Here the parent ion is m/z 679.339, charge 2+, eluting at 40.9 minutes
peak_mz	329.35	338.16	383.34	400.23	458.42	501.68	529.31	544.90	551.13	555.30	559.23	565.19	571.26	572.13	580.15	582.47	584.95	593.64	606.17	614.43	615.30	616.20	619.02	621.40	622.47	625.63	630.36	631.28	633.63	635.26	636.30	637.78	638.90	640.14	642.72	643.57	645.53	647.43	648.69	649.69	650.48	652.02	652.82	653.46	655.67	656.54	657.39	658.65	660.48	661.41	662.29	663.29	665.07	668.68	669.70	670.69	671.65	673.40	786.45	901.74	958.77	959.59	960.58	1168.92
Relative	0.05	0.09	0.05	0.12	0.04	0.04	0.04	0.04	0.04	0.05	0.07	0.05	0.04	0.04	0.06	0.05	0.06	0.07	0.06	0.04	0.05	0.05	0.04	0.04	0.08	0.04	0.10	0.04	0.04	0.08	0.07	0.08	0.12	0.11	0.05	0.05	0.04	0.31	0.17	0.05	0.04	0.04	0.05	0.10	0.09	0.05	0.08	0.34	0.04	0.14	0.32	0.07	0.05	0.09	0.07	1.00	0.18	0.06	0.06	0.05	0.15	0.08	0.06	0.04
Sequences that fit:
  QATVGDINTERPG (confidence 0.99)
Calculated monoisotopic mass: 1356.6634 Da
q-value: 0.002
Taxon: Homo sapiens
Neutral mass: 1356.663 Da
Peptide ends: one end was not made by the enzyme
Order not shown by the fragments: Q1-V4, G5-D6, R11-G13
Interpreted peaks: y_3 = 329.35; b_4-NH3 = 383.34; b_4 = 400.23; y_4 = 458.42; b_6-NH3 = 555.30; y_5 = 559.23; a_7 = 657.39; parent-H2O^2 = 670.69; y_6 = 673.40; y_7 = 786.45

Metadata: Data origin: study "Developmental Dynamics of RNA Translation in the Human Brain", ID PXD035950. Sample: Homo sapiens. The sample: material: neurons. Enzyme: trypsin. Peptides were fragmented with CID and the spectra were recorded on LTQ Orbitrap Velos. Fragments were measured at unit resolution, so match them within 0.5 m/z.